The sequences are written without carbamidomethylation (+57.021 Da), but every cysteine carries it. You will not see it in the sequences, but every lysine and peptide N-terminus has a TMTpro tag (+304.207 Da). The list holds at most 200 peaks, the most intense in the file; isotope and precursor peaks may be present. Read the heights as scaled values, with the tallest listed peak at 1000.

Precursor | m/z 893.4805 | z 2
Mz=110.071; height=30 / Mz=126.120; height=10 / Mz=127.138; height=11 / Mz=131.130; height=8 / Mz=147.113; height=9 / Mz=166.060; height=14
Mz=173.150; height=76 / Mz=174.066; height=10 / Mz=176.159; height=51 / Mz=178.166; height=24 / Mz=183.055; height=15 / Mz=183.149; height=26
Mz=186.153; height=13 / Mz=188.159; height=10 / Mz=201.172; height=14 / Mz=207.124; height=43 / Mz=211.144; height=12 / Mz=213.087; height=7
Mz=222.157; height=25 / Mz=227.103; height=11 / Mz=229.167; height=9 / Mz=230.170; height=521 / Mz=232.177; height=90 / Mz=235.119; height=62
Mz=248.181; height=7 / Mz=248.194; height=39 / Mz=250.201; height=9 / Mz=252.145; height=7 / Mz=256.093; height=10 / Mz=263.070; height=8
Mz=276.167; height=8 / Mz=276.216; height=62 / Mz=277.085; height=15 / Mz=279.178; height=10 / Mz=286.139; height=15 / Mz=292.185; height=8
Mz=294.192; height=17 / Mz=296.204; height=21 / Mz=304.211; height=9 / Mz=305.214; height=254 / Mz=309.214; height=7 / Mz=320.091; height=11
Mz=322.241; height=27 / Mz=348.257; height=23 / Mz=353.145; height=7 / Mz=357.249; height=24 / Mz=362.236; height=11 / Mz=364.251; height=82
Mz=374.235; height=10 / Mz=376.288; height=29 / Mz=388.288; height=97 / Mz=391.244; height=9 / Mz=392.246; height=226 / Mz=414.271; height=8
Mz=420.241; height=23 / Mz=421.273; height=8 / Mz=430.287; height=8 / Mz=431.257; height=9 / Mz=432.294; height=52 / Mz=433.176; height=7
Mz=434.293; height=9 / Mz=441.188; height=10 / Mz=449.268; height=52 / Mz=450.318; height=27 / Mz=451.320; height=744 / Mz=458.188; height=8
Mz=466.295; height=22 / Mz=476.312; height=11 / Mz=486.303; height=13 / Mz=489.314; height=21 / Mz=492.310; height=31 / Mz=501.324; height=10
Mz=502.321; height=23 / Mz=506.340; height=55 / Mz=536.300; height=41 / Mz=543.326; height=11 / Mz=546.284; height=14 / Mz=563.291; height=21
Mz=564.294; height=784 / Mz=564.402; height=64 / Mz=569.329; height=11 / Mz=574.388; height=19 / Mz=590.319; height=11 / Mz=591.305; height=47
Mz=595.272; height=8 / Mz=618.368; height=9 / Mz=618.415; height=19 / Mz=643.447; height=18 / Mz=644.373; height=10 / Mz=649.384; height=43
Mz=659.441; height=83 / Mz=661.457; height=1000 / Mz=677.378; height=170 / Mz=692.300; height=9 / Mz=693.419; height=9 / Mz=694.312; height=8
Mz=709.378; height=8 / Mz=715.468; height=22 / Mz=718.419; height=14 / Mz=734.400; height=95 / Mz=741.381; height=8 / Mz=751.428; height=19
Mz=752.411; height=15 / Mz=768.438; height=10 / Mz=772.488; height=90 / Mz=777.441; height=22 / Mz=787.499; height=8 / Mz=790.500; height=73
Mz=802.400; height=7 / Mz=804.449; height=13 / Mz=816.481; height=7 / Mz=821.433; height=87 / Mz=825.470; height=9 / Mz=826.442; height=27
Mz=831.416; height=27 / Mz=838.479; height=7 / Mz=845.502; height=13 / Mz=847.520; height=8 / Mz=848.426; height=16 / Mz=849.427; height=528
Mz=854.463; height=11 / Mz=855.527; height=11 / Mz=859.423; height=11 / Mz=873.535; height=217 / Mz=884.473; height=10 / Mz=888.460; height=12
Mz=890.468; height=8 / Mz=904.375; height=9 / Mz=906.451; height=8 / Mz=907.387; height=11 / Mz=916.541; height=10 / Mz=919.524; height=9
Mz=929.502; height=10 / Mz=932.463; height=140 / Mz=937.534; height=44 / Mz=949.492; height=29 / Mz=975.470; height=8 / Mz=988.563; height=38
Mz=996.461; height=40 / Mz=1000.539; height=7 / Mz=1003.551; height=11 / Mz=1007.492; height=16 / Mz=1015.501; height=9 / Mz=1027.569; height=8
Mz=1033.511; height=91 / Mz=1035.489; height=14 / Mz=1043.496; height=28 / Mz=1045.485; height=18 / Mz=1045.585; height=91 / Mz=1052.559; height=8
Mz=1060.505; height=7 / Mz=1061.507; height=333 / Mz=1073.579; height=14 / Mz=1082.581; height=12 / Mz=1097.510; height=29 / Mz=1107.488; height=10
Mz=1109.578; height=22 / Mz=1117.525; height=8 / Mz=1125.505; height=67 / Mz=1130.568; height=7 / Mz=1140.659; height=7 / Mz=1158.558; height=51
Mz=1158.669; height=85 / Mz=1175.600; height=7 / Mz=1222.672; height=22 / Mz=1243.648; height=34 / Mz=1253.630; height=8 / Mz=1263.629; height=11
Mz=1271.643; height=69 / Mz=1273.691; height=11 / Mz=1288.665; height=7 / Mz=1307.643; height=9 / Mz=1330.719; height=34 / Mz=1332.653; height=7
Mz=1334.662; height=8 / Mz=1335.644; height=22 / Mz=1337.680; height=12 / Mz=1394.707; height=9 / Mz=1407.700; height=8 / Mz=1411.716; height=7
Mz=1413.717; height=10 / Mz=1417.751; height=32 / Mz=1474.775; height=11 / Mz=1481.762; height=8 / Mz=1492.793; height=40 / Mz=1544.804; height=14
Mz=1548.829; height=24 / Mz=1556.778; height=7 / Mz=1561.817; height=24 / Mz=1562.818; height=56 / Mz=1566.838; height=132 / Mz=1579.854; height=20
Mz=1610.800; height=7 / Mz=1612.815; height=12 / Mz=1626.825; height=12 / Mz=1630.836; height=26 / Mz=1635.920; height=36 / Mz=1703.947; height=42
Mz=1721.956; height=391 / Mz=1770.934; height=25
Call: SGDLGDM[Oxidation]EPLK
ID confidence: 99%
Modified residues: oxidation on M7
Monoisotopic mass: 1784.9475 Da
Precursor error: -0.6 ppm
Share of listed intensity explained: 61%
Bond coverage: 10 of 10
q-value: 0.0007
From protein: Catenin delta-1 (CTNND1, O60716)
Position in protein: 920-930
Species: Homo sapiens
Peak annotations: 451.32 y1, 564.40 y2, 661.46 y3, 790.50 y4, 937.53 y5, 1052.56 y6, 1109.58 y7, 1222.67 y8, 1394.71 y10, 392.25 b1, 449.27 b2, 564.29 b3, 677.38 b4, 734.40 b5, 849.43 b6, 996.46 b7, 1125.51 b8, 1335.64 b10, 434.29 y1-NH3, 643.45 y3-H2O, 772.49 y4-H2O, 873.54 y5-CH4SO, 919.52 y5-H2O, 988.56 y6-CH4SO, 1045.59 y7-CH4SO, 1158.67 y8-CH4SO, 1273.69 y9-CH4SO, 1330.72 y10-CH4SO, 431.26 b2-H2O, 546.28 b3-H2O, 831.42 b6-H2O, 932.46 b7-CH4SO, 1061.51 b8-CH4SO, 1107.49 b8-H2O, 1158.56 b9-CH4SO, 1271.64 b10-CH4SO, 364.25 a1, 421.27 a2, 536.30 a3, 649.38 a4, 821.43 a6, 1097.51 a8, 1307.64 a10, 884.47 p-H2O²⁺, 183.15 internal PL-CO, 211.14 internal PL, 227.10 internal EP, 263.07 internal DM[Oxidation], 277.09 internal M[Oxidation]E, 286.14 internal GDL, 320.09 internal GDM[Oxidation], 433.18 internal LGDM[Oxidation], 305.21 tag ion, 126.12 tag reporter, 127.14 tag reporter, 131.13 tag reporter

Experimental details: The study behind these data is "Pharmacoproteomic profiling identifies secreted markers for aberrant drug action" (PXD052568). organism=Homo sapiens. The sample: strain: HepaRG. The protease here was trypsin.